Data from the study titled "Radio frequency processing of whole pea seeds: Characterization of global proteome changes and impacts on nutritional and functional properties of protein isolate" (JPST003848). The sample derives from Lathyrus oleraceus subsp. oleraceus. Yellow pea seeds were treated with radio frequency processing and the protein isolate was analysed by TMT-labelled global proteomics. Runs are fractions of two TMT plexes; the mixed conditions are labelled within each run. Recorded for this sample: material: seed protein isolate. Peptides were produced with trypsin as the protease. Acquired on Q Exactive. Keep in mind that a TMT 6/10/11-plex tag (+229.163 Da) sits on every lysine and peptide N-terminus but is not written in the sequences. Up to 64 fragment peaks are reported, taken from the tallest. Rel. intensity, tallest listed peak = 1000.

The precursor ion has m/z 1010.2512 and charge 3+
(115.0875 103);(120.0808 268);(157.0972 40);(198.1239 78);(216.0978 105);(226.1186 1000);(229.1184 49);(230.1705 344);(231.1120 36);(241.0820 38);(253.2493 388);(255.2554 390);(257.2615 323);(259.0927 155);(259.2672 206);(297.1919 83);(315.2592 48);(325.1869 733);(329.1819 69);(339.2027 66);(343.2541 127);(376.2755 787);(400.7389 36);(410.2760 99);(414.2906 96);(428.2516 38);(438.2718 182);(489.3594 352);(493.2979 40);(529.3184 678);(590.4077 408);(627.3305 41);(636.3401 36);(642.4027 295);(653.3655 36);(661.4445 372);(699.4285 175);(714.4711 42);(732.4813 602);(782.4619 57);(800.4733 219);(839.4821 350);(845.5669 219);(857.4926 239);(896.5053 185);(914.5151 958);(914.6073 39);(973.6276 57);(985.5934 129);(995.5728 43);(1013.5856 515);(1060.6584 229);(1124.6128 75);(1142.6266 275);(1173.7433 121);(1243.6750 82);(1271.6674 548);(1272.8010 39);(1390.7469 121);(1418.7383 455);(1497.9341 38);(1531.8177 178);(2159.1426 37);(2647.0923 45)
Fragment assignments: imm(F) at 120.0808 | internal-GV at 157.0972 | internal-PQ-CO at 198.1239 | internal-SQ at 216.0978 | internal-PQ at 226.1186 | internal-DI at 229.1184 | intact tag at 230.1705 | internal-EE-H2O at 241.0820 | internal-EE at 259.0927 | a1 at 315.2592 | internal-PQV at 325.1869 | internal-ISQ at 329.1819 | internal-LPQ at 339.2027 | b1 at 343.2541 | y1 at 376.2755 | b2 at 414.2906 | internal-QVIS at 428.2516 | internal-LPQV at 438.2718 | y2 at 489.3594 | b3 at 529.3184 | y3 at 590.4077 | b4 at 642.4027 | internal-PQVISQ at 653.3655 | y4 at 661.4445 | b5 at 699.4285 | y5-H2O at 714.4711 | y5 at 732.4813 | b6-H2O at 782.4619 | b6 at 800.4733 | b7-H2O at 839.4821 | y6 at 845.5669 | b7 at 857.4926 | b8-H2O at 896.5053 | b8 at 914.5151 | y7 at 973.6276 | a9 at 985.5934 | b9-H2O at 995.5728 | b9 at 1013.5856 | y8 at 1060.6584 | b10-H2O at 1124.6128 | b10 at 1142.6266 | y9 at 1173.7433 | a11 at 1243.6750 | b11 at 1271.6674 | y10 at 1272.8010 | a12 at 1390.7469 | b12 at 1418.7383 | y12 at 1497.9341 | b13 at 1531.8177
Peptide candidates:
1. LADIGTGGVEEFLPQVISQIAATIK, secure
PTMs: only the fixed ones
Error: +1.8 ppm
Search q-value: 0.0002
Protein match: Uncharacterized protein (KIW84_030195, A0A9D5AVW8)
Taxon: Pisum sativum
Precursor neutral mass: 3027.732 Da
Order not shown by the fragments: P14-Q15